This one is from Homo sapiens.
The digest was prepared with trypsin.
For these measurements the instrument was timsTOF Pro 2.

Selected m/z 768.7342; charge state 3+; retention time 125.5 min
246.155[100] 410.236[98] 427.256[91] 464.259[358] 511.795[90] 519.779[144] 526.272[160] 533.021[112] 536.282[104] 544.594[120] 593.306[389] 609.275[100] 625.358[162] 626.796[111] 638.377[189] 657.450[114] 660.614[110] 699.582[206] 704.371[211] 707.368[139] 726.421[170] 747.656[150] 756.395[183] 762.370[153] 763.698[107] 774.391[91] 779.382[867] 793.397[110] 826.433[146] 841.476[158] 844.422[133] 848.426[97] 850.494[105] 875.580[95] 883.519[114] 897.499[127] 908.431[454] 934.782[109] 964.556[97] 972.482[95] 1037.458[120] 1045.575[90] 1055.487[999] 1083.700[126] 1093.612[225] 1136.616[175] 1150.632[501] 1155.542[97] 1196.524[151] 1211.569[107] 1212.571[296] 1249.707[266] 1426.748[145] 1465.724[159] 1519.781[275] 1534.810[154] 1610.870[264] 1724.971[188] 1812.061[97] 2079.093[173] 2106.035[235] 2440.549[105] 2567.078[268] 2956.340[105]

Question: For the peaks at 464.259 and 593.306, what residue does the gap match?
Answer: Taking the difference yields 129.047, in agreement with glutamate (E), residue mass 129.043.

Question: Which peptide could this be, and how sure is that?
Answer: AKQIVWNGPVGVFEWEAFAR
Confidence: very high
Competing matches: -

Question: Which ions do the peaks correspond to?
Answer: 246.155 = y2, 464.259 = y4, 593.306 = y5, 625.358 = b12(2+), 726.421 = b6, 762.370 = y6-NH3, 779.382 = y6, 897.499 = b8, 908.431 = y7, 1055.487 = y8, 1093.612 = b10, 1150.632 = b11, 1211.569 = y10, 1249.707 = b12

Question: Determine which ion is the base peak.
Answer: The signal at m/z 1055.487 is annotated y8: the last 8 residues (FEWEAFAR), charge 1+.

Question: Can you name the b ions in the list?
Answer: b6, b8, b10, b11 and b12.

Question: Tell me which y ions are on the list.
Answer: y2, y4, y5, y6, y7, y8 and y10.

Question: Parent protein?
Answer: Phosphoglycerate kinase 1 (PGK1, P00558), residues 331 to 350.